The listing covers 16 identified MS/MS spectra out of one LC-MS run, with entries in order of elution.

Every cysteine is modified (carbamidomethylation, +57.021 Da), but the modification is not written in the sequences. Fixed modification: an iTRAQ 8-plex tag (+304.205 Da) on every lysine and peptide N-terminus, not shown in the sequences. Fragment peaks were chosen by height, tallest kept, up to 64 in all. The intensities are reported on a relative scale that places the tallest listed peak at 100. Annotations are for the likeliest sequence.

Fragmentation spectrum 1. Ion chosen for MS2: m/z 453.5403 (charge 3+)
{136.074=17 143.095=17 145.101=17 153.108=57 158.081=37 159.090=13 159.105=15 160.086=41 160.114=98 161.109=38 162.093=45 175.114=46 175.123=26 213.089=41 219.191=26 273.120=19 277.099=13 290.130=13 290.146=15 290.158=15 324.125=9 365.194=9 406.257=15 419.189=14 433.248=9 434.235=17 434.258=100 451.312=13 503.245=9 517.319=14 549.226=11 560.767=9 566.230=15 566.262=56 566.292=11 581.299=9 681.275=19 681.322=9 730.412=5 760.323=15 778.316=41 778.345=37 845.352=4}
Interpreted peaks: 175.123 is y1 | 290.146 is y2 | 419.189 is y3 | 566.262 is y4 | 681.275 is y5 | 778.345 is y6 | 434.258 is b1 | 581.299 is b2 | 273.120 is y2-NH3 | 549.226 is y4-NH3 | 760.323 is y6-H2O | 406.257 is a1
Candidates:
1. EM[Oxidation]PDFEDR	0.99
Chemical formula: C50[13C]7H87N14[15N]O21S; Theoretical neutral mass: 1357.6127 Da; Taxon: Felis catus

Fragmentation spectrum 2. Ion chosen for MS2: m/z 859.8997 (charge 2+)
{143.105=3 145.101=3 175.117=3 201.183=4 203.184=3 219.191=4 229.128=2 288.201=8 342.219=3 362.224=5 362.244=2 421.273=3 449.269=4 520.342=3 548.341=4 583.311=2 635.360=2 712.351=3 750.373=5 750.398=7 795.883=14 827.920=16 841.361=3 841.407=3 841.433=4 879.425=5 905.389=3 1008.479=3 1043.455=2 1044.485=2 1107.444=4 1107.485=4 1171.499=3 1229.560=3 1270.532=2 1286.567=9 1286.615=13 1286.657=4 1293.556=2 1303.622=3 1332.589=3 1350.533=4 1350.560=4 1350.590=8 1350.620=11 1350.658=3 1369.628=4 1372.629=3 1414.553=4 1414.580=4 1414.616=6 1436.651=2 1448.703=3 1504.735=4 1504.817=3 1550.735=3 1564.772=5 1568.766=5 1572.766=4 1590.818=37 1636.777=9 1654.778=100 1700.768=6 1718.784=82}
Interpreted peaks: 175.117 is y1 | 288.201 is y2 | 1270.532 is y10 | 449.269 is b2 | 548.341 is b3 | 635.360 is b4 | 750.398 is b5 | 879.425 is b6 | 1008.479 is b7 | 1293.556 is y11-CH4SO | 421.273 is a2 | 520.342 is a3 | 1718.784 is prec
Candidates:
1. GSVSDEEM[Oxidation]M[Oxidation]ELR	0.90
Chemical formula: C61[13C]7H115N18[15N]O28S2; Theoretical neutral mass: 1717.7806 Da; Taxon: Felis catus

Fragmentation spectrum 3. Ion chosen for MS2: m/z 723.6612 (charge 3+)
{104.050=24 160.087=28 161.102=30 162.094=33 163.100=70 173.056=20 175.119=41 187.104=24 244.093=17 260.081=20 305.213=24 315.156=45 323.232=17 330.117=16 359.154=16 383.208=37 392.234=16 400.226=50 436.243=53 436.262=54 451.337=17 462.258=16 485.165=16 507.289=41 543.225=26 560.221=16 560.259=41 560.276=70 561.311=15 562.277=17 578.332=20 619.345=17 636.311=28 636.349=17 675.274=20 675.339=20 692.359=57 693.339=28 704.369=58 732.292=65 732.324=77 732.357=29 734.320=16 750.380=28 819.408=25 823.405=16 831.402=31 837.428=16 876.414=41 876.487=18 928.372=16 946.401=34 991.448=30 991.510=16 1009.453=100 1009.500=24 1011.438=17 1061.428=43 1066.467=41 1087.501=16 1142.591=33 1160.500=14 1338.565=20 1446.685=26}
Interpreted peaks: 175.119 is y1 | 400.226 is y4 | 560.259 is y5 | 675.274 is y6 | 946.401 is y9 | 1061.428 is y10 | 1160.500 is y11 | 507.289 is b2 | 750.380 is b5 | 1009.453 is b8 | 1338.565 is b11 | 383.208 is y4-NH3 | 543.225 is y5-NH3 | 675.339 is b4-H2O | 732.357 is b5-H2O | 819.408 is b6-H2O | 876.414 is b7-H2O | 991.448 is b8-H2O | 244.093 is int EGG | 359.154 is int SGDV | 104.050 is imm. M | 305.213 is cleaved tag
Candidates:
1. MAEGGSGDVDDVGDCPGAR	0.99
Chemical formula: C78[13C]7H137N26[15N]O35S2; Theoretical neutral mass: 2167.9417 Da; Taxon: Felis catus

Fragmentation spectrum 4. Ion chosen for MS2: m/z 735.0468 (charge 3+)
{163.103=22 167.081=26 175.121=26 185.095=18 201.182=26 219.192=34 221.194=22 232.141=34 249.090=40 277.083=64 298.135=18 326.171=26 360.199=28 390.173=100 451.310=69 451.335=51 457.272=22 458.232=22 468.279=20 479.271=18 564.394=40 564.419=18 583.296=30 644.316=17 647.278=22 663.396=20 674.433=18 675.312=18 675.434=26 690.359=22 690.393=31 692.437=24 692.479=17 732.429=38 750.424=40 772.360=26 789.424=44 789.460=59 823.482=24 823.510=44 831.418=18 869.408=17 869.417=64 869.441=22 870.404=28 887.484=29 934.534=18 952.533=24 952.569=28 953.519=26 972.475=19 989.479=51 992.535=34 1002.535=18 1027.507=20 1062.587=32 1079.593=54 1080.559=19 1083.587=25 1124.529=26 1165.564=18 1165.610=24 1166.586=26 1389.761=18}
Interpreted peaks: 175.121 is y1 | 232.141 is y2 | 458.232 is y4 | 772.360 is y7 | 869.408 is y8 | 1124.529 is y11 | 663.396 is b4 | 750.424 is b5 | 1079.593 is b8 | 732.429 is b5-H2O
Candidates:
1. ITSGSLESPSAPEANPEGR	0.90
Chemical formula: C85[13C]7H151N26[15N]O35; Theoretical neutral mass: 2202.1071 Da; Taxon: Felis catus

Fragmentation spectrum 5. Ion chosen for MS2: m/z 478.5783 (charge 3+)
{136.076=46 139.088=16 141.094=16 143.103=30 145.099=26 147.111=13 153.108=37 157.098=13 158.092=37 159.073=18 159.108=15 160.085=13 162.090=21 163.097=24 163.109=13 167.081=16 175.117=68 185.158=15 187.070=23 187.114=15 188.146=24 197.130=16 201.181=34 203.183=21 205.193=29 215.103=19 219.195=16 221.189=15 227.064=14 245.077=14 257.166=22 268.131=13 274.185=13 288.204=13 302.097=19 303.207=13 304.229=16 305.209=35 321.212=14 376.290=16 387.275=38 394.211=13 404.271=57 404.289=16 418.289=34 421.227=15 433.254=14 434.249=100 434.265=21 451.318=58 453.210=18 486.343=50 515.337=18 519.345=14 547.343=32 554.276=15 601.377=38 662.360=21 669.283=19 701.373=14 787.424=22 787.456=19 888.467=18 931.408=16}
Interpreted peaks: 175.117 is y1 | 453.210 is y3 | 669.283 is y5 | 404.289 is b1 | 158.092 is y1-NH3 | 376.290 is a1 | 136.076 is imm. Y
Candidates:
1. VVFDDTYDR	0.90
Chemical formula: C57[13C]7H96N15[15N]O21; Theoretical neutral mass: 1432.7141 Da; Taxon: Felis catus

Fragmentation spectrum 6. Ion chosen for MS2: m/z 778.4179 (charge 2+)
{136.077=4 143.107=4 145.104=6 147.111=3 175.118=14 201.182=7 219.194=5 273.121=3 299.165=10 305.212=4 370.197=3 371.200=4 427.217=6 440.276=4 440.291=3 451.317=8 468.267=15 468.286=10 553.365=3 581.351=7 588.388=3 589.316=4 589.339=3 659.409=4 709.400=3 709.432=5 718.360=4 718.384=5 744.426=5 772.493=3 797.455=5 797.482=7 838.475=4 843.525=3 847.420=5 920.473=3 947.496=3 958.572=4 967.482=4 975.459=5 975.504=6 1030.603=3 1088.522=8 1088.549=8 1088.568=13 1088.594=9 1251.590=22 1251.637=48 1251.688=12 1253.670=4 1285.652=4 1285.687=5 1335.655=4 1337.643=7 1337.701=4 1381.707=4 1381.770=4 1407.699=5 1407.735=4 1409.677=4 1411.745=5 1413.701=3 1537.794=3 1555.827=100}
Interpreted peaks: 175.118 is y1 | 589.339 is y5 | 718.384 is y6 | 847.420 is y7 | 975.459 is y8 | 1088.549 is y9 | 468.267 is b1 | 581.351 is b2 | 709.432 is b3 | 838.475 is b4 | 967.482 is b5 | 1381.707 is b9 | 273.121 is y2-NH3 | 440.276 is a1 | 553.365 is a2 | 1555.827 is prec | 136.077 is imm. Y | 305.212 is cleaved tag
Candidates:
1. YLQEEVSIDR	0.99
Chemical formula: C61[13C]7H110N17[15N]O23; Theoretical neutral mass: 1554.8196 Da; Taxon: Felis catus

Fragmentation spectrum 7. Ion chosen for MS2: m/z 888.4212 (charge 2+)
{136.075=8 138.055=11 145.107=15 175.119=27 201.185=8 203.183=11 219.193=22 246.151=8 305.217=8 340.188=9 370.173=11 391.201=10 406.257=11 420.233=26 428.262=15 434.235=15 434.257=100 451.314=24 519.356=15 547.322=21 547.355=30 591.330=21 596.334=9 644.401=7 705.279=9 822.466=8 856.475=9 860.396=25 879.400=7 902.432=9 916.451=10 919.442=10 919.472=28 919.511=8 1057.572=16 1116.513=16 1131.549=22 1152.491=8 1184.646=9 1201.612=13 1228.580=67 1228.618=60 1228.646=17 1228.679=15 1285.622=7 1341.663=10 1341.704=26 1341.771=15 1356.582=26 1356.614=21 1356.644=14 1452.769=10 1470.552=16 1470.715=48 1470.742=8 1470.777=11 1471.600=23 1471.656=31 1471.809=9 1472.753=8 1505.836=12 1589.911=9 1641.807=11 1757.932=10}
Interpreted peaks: 175.119 is y1 | 860.396 is y7 | 1152.491 is y9 | 1356.582 is y11 | 420.233 is b1 | 916.451 is b5 | 1116.513 is b7 | 370.173 is y3-NH3 | 596.334 is a3 | 879.400 is prec-H2O^2 | 136.075 is imm. Y
Candidates:
1. DGFYEAELCPDR	0.90
Chemical formula: C70[13C]7H114N19[15N]O26S; Theoretical neutral mass: 1774.8139 Da; Taxon: Felis catus

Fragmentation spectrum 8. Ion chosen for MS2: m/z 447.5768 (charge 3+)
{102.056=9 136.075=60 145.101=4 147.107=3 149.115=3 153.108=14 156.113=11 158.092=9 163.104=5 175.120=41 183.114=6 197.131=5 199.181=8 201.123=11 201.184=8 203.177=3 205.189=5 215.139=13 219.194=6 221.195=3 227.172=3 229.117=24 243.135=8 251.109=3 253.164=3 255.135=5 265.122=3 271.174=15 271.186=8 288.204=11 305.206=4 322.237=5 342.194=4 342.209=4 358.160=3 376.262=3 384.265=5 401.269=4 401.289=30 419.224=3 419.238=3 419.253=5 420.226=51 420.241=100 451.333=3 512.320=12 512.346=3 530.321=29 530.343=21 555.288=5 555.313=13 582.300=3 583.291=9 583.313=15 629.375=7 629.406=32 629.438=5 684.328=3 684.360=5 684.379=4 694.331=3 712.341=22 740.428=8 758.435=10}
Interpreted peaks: 175.120 is y1 | 288.204 is y2 | 401.289 is y3 | 530.321 is y4 | 629.406 is y5 | 758.435 is y6 | 420.241 is b1 | 583.313 is b2 | 712.341 is b3 | 158.092 is y1-NH3 | 271.174 is y2-NH3 | 384.265 is y3-NH3 | 512.320 is y4-H2O | 740.428 is y6-H2O | 694.331 is b3-H2O | 555.313 is a2 | 684.360 is a3 | 215.139 is int EL-CO | 243.135 is int EL | 358.160 is int EVE | 102.056 is imm. E | 136.075 is imm. Y
Candidates:
1. DYEVELLR	0.99
Chemical formula: C53[13C]7H97N14[15N]O19; Theoretical neutral mass: 1339.7290 Da; Taxon: Felis catus

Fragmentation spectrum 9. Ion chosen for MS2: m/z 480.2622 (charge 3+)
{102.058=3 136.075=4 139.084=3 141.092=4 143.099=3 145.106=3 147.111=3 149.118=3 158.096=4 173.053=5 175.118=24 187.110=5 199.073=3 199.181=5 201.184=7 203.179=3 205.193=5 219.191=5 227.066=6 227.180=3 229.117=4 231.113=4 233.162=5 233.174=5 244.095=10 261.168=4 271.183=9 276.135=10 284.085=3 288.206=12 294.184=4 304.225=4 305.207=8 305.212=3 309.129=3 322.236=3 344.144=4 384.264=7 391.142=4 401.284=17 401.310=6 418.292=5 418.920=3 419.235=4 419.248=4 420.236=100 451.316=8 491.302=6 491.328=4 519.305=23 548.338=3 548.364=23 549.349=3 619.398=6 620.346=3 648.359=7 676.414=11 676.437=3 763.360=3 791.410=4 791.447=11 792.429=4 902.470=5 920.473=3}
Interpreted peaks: 175.118 is y1 | 288.206 is y2 | 401.284 is y3 | 548.364 is y4 | 619.398 is y5 | 676.414 is y6 | 791.447 is y7 | 920.473 is y8 | 420.236 is b1 | 519.305 is b2 | 648.359 is b3 | 158.096 is y1-NH3 | 384.264 is y3-NH3 | 902.470 is y8-H2O | 620.346 is a3 | 229.117 is int VE | 244.095 is int DGA | 276.135 is int GAF | 344.144 is int VED | 305.212 is cleaved tag
Candidates:
1. DVEDGAFLLR	0.99
Chemical formula: C57[13C]7H103N16[15N]O20; Theoretical neutral mass: 1437.7770 Da; Taxon: Felis catus

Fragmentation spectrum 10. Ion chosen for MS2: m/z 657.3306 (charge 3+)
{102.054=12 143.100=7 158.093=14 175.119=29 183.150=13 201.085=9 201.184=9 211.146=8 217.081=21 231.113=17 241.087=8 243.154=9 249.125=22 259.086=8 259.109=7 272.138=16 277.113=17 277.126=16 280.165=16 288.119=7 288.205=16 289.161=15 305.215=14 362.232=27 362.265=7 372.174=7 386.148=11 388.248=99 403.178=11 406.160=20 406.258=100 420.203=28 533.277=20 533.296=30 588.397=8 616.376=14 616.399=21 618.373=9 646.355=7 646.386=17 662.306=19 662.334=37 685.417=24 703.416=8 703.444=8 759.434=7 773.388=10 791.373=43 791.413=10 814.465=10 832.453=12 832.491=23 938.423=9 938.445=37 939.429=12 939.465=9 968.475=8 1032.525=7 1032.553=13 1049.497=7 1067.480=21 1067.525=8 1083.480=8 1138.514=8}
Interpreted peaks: 175.119 is y1 | 289.161 is y2 | 420.203 is y3 | 533.277 is y4 | 662.334 is y5 | 791.373 is y6 | 938.445 is y7 | 1067.480 is y8 | 1138.514 is y9 | 406.258 is b1 | 616.399 is b3 | 703.416 is b4 | 1032.553 is b7 | 158.093 is y1-NH3 | 272.138 is y2-NH3 | 403.178 is y3-NH3 | 685.417 is b4-H2O | 814.465 is b5-H2O | 588.397 is a3 | 183.150 is int PL-CO | 211.146 is int PL | 217.081 is int SE | 288.119 is int SEA | 372.174 is int EEI | 406.160 is int EFE | 102.054 is imm. E | 305.215 is cleaved tag
Candidates:
1. TPLSEAEFEEIMNR	0.99
Chemical formula: C78[13C]7H136N21[15N]O29S; Theoretical neutral mass: 1968.9769 Da; Taxon: Felis catus

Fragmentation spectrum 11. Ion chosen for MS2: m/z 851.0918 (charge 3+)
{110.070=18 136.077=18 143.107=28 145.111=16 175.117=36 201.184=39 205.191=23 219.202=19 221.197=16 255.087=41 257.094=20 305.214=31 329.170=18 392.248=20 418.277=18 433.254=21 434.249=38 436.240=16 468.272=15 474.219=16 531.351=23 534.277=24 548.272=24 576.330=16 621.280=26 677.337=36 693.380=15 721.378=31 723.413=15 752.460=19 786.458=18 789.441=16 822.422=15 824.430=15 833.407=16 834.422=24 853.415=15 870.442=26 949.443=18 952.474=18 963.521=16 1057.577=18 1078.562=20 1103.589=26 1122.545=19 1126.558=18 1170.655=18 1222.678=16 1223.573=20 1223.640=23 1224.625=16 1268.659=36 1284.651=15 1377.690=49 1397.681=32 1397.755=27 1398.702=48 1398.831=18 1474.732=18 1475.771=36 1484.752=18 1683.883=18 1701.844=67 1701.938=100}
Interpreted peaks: 175.117 is y1 | 1126.558 is y9 | 1377.690 is y12 | 1474.732 is y13 | 434.249 is b1 | 721.378 is b3 | 834.422 is b4-H2O | 693.380 is a3 | 136.077 is imm. Y | 305.214 is cleaved tag
Candidates:
1. EWTMPQPGPPYDVQAFEVR	0.90
Chemical formula: C110[13C]7H171N28[15N]O33S; Theoretical neutral mass: 2550.2520 Da; Taxon: Felis catus

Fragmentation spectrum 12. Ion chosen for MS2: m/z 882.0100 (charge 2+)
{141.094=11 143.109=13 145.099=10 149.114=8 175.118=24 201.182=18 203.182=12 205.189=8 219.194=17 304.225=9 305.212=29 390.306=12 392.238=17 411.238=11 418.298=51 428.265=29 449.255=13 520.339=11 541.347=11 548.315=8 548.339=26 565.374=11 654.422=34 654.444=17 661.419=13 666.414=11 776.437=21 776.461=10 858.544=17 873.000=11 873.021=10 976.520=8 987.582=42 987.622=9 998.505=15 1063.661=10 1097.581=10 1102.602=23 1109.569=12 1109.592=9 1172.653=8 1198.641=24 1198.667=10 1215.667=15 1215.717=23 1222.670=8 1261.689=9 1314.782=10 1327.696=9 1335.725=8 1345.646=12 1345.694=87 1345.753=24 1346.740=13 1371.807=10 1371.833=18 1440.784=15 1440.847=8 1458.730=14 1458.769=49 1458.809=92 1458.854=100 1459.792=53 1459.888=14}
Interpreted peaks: 175.118 is y1 | 858.544 is y8 | 987.582 is y9 | 1102.602 is y10 | 1215.717 is y11 | 1314.782 is y12 | 1371.807 is y13 | 392.238 is b1 | 548.339 is b3 | 661.419 is b4 | 776.437 is b5 | 976.520 is b7 | 1261.689 is b10 | 1198.667 is y11-NH3 | 1172.653 is b9-H2O | 520.339 is a3 | 873.000 is prec-H2O^2 | 305.212 is cleaved tag
Candidates:
1. SGVLDEATIATILR	0.98
Chemical formula: C70[13C]7H135N20[15N]O25; Theoretical neutral mass: 1762.0143 Da; Taxon: Felis catus
Probably co-isolated: IFTVDNDLLPVGR, 2+, precursor 882.01. Ions: 541.347 is y5 | 666.414 is b3 | 1109.569 is b7 | 1198.641 is y11

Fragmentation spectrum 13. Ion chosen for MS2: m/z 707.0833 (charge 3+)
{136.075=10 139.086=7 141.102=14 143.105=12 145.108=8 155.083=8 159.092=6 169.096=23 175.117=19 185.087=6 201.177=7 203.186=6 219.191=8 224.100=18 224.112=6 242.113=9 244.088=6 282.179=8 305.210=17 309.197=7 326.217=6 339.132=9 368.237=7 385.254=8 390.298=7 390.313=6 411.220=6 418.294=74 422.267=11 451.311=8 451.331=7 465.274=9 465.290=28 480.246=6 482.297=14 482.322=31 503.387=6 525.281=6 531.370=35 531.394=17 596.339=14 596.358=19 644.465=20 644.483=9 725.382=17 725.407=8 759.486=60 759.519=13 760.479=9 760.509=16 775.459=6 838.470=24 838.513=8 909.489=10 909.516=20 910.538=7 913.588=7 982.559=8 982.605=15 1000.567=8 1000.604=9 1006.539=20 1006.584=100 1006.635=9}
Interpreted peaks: 175.117 is y1 | 385.254 is y3 | 482.297 is y4 | 596.358 is y5 | 725.382 is y6 | 838.470 is y7 | 909.516 is y8 | 1006.584 is y9 | 418.294 is b1 | 531.370 is b2 | 644.465 is b3 | 759.486 is b4 | 1000.604 is b7 | 368.237 is y3-NH3 | 465.290 is y4-NH3 | 411.220 is y7-NH3^2 | 838.513 is b5-H2O | 982.605 is b7-H2O | 390.298 is a1 | 503.387 is a2 | 141.102 is int PA-CO | 169.096 is int PA | 224.100 is int PGS-H2O | 242.113 is int PGS | 282.179 is int LPA | 305.210 is cleaved tag
Candidates:
1. ILLDPGSLPALENPPIR	0.99
Chemical formula: C90[13C]7H163N24[15N]O27; Theoretical neutral mass: 2118.2355 Da; Taxon: Felis catus

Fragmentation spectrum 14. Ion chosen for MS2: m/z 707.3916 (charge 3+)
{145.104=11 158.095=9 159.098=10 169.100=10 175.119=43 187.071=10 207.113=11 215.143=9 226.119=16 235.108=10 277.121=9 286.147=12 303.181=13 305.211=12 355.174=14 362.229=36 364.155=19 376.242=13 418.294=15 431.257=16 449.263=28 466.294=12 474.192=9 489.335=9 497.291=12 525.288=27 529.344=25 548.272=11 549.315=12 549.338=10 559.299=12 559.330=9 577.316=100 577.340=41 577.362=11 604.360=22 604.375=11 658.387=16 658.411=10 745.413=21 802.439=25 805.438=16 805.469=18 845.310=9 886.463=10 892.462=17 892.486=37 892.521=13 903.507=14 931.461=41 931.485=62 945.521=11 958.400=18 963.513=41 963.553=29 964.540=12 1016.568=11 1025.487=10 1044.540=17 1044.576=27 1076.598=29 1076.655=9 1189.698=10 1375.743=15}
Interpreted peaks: 175.119 is y1 | 303.181 is y2 | 529.344 is y4 | 658.387 is y5 | 805.469 is y6 | 892.486 is y7 | 963.513 is y8 | 1076.598 is y9 | 1189.698 is y10 | 1375.743 is y12 | 362.229 is b1 | 449.263 is b2 | 577.316 is b3 | 745.413 is b5 | 802.439 is b6 | 931.485 is b7 | 1044.576 is b8 | 158.095 is y1-NH3 | 286.147 is y2-NH3 | 945.521 is y8-H2O | 431.257 is b2-H2O | 549.338 is a3 | 1016.568 is a8 | 187.071 is int GE | 207.113 is int SF-CO | 226.119 is int QP | 235.108 is int SF | 305.211 is cleaved tag
Candidates:
1. GSQPAGELLASFELIQR	0.99
Chemical formula: C87[13C]7H154N25[15N]O29; Theoretical neutral mass: 2119.1580 Da; Taxon: Felis catus

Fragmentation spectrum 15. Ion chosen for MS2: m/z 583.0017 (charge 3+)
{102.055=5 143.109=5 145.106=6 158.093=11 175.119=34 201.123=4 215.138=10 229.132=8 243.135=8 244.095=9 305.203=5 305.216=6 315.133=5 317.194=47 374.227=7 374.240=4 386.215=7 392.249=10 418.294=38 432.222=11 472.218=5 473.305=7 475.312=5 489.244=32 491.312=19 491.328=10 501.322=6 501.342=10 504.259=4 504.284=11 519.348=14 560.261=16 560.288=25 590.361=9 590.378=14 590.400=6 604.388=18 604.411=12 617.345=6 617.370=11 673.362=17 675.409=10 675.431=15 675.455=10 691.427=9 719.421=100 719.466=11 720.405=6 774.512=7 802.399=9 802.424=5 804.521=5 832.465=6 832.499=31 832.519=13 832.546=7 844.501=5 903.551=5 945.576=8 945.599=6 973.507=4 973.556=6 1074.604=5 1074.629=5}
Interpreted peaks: 175.119 is y1 | 504.284 is y4 | 617.370 is y5 | 844.501 is y7 | 973.556 is y8 | 392.249 is b1 | 491.312 is b2 | 604.388 is b3 | 675.431 is b4 | 774.512 is b5 | 903.551 is b6 | 158.093 is y1-NH3 | 473.305 is b2-H2O | 102.055 is imm. E | 305.216 is cleaved tag
Candidates:
1. SVLAVENLLTLDR	0.99
Chemical formula: C70[13C]7H135N20[15N]O24; Theoretical neutral mass: 1746.0194 Da; Taxon: Felis catus

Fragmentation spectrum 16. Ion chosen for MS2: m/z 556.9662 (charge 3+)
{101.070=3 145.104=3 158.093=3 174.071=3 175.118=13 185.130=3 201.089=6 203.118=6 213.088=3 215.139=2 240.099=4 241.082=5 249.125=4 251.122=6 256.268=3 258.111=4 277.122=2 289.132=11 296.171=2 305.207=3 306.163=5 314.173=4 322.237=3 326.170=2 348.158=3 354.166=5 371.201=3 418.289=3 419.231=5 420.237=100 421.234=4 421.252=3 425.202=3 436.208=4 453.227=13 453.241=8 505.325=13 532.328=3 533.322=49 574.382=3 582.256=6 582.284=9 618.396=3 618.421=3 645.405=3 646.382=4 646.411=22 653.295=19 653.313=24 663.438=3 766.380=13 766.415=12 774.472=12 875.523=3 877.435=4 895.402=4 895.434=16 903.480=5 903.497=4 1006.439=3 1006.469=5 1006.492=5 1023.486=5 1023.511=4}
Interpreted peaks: 175.118 is y1 | 306.163 is y2 | 453.227 is y3 | 653.313 is y5 | 766.380 is y6 | 895.434 is y7 | 1023.486 is y8 | 420.237 is b1 | 533.322 is b2 | 646.411 is b3 | 774.472 is b4 | 903.497 is b5 | 158.093 is y1-NH3 | 289.132 is y2-NH3 | 436.208 is y3-NH3 | 877.435 is y7-H2O | 1006.469 is y8-NH3 | 505.325 is a2 | 618.421 is a3 | 101.070 is imm. Q
Candidates:
1. DLLQELAEFMR	0.99
Chemical formula: C67[13C]7H121N18[15N]O22S; Theoretical neutral mass: 1667.8859 Da; Taxon: Felis catus

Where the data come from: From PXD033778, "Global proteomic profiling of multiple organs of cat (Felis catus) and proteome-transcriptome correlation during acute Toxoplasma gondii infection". Species sampled: Felis catus. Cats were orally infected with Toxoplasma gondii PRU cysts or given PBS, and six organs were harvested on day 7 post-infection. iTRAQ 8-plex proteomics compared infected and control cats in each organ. The sample was digested using trypsin. Instrument of acquisition: TripleTOF 5600.